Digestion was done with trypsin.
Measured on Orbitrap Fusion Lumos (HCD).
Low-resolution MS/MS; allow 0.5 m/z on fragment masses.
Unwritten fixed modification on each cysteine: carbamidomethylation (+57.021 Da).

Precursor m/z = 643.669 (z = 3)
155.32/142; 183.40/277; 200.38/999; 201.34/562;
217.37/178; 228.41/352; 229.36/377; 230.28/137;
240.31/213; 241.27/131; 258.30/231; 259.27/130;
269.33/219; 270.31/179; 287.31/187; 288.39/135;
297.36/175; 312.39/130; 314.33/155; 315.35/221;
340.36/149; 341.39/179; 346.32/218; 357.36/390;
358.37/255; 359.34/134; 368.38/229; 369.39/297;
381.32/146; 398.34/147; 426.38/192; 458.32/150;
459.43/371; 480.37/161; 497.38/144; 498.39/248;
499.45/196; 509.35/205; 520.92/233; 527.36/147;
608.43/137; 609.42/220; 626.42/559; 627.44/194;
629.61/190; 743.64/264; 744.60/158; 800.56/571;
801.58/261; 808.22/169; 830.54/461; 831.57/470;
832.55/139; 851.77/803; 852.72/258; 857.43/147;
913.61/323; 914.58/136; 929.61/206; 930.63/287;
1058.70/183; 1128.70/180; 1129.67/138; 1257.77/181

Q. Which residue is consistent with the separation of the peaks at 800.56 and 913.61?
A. Peak-to-peak difference 113.05; matches leucine or isoleucine (L/I), residue mass 113.08.

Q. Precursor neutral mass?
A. (m/z − 1.00728) × 3 = 1927.985 Da.

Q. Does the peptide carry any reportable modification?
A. None.

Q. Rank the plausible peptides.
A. {"NLSEEVENTISVDRPVK": 0.99}

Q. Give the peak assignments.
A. 200.38 [a2+] | 228.41 [b2+ or y2-H2O+] | 229.36 [y2-NH3+] | 287.31 [a3+ or b5++] | 297.36 [b3-H2O+] | 315.35 [b3+] | 357.36 [y6++] | 426.38 [b4-H2O+] | 458.32 [b8++] | 629.61 [y11++] | 743.64 [y13++] | 800.56 [y7+] | 808.22 [y14++] | 851.77 [y15++] | 913.61 [y8+] | 914.58 [y8+ isotope] | 1128.70 [y10+] | 1257.77 [y11+]